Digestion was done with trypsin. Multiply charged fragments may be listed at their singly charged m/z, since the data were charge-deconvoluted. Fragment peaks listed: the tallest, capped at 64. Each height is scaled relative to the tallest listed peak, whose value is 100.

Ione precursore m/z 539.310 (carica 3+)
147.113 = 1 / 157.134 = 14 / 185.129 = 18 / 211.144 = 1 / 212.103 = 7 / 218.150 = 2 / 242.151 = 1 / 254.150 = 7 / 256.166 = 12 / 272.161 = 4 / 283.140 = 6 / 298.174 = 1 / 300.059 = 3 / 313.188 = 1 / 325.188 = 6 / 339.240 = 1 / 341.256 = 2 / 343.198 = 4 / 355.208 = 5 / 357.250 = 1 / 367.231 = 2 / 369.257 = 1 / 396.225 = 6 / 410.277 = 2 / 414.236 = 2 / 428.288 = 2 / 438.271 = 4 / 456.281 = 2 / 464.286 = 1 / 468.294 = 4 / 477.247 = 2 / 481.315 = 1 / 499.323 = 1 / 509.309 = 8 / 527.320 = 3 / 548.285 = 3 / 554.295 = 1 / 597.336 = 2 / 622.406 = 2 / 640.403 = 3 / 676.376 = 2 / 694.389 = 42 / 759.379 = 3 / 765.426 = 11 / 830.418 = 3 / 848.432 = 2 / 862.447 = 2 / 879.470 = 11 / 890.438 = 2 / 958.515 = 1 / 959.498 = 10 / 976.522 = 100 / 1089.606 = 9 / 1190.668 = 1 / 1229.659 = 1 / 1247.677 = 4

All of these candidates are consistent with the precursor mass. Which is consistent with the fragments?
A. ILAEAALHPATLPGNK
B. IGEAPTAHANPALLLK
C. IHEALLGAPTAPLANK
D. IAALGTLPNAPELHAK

Answer: D

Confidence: 0.99
Annotation:
- 147.113: y1
- 218.150: y2
- 355.208: y3
- 468.294: y4
- 597.336: y5
- 694.389: y6
- 765.426: y7
- 879.470: y8
- 976.522: y9
- 1089.606: y10
- 1247.677: y12
- 185.129: b2
- 256.166: b3
- 527.320: b6
- 640.403: b7
- 676.376: y6-H2O
- 862.447: y8-NH3
- 958.515: y9-H2O
- 959.498: y9-NH3
- 1229.659: y12-H2O
- 509.309: b6-H2O
- 157.134: a2
- 499.323: a6
- 211.144: int. LP
- 212.103: int. PN
- 242.151: int. ALG
- 254.150: int. LGT-H2O
- 272.161: int. LGT
- 283.140: int. PNA
- 313.188: int. AALG
- 325.188: int. LPN
- 343.198: int. ALGT
- 396.225: int. LPNA
- 477.247: int. PELH
- 548.285: int. PELHA